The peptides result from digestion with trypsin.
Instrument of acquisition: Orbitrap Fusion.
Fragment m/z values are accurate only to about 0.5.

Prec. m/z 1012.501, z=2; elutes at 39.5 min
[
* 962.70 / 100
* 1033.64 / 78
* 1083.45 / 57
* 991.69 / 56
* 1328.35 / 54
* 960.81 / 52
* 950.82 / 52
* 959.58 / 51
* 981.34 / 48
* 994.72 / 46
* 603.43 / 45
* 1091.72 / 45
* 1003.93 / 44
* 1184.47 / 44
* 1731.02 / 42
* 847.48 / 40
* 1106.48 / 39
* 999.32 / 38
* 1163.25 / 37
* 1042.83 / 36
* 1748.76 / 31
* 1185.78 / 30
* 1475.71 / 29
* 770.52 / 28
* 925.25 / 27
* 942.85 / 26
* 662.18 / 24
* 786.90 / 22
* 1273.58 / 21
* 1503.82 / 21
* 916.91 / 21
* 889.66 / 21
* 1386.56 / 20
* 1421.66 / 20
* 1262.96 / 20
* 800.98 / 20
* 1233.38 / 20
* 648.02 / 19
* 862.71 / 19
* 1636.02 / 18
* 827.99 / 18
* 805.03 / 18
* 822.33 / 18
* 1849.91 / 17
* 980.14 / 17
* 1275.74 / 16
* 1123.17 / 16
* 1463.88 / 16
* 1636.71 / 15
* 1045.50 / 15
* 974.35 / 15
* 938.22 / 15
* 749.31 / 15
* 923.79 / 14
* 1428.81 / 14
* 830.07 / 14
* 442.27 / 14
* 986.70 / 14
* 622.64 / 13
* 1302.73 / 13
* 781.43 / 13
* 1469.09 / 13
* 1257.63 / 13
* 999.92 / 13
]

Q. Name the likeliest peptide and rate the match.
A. DIEMLFLEADDETLITR
Confidence: confident

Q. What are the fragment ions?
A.
mz,ion
603.43,y5
749.31,b6
847.48,y7
862.71,b7
889.66,y15-H2O++
962.70,y8
991.69,b8
1003.93,precursor-H2O++
1033.64,y9
1257.63,y11-H2O
1275.74,y11
1421.66,b12
1636.02,b14
1748.76,b15
1849.91,b16

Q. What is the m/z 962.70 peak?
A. It is y8 at m/z 962.70: the last 8 residues (DDETLITR), charge 1+.

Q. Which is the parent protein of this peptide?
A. RNase adapter RapZ (rapZ, A0AAC9QVF3), residues 82 to 98 (not unique: other genes encoding it, 1).